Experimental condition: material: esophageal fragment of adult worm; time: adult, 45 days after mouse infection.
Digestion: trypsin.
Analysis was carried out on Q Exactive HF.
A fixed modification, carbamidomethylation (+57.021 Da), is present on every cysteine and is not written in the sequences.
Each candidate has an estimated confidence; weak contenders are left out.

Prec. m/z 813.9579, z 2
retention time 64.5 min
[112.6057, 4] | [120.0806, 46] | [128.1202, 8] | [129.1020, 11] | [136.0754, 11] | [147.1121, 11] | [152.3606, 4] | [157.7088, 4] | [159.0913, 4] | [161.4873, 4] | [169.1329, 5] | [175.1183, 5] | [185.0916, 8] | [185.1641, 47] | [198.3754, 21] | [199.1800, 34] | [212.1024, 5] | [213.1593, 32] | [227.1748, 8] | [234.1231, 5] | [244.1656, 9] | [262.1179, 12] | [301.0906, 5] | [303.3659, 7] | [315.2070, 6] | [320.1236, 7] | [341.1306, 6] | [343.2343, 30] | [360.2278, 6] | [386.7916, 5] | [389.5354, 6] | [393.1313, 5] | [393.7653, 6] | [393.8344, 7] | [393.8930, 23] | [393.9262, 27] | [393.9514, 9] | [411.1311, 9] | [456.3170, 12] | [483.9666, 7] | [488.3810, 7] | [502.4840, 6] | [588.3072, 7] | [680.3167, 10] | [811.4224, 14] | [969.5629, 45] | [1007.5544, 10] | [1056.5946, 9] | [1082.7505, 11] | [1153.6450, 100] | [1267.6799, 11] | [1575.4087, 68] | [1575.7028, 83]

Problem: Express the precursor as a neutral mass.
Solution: 1625.901 Da, the result of (m/z minus 1.00728) times 2.

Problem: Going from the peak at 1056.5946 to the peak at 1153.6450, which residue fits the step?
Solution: It works out to 97.0504, which fits proline (P) (residue mass 97.0528).

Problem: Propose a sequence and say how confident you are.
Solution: VLFNPSPSLSELPVK [near certain]

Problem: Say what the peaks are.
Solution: 1153.6450 -> y11; 185.1641 -> a2; 120.0806 -> immonium F; 969.5629 -> y9; 213.1593 -> b2; 343.2343 -> y3; 262.1179 -> internal FN; 456.3170 -> y4; 147.1121 -> y1; 129.1020 -> y1-H2O; 1267.6799 -> y12; 1056.5946 -> y10; 185.0916 -> internal PS; 360.2278 -> b3; 234.1231 -> internal FN-CO; 212.1024 -> internal NP

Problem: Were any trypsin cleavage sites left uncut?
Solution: Missed sites: 0.

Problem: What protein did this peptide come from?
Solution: Putative udp-glucose glycoprotein:glucosyltransferase (A0A3Q0KM82), residues 1162 to 1176.

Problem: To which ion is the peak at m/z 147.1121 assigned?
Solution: Ion: y1. m/z: 147.1121. Corresponds to the last residue (K), charge 1+.